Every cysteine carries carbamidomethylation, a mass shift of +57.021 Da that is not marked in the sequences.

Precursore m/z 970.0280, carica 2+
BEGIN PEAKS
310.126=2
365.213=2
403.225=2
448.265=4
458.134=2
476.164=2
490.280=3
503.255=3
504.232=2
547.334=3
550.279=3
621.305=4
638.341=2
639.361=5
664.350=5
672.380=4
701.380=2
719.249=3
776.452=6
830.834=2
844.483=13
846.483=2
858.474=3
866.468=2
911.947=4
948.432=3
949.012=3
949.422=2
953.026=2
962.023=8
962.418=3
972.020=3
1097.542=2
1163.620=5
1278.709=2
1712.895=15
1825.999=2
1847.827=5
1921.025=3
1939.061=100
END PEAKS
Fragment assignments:
| m/z | ion |
|---|---|
| 403.23 | y3 |
| 639.36 | y5 |
| 1163.62 | y11 |
| 1712.90 | y16 |
| 1826.00 | y17 |
| 776.45 | b7 |
| 1939.06 | precursor |
Likeliest peptide: IIHGNQIATN(-17.03)GVVHVIDR
Match confidence: 0.35
Next best: n/a

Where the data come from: Organism(s): Homo sapiens. The protein sample was treated with trypsin for digestion. Instrument used: timsTOF Pro. The software merged each recognised isotope cluster into one peak at charge 1.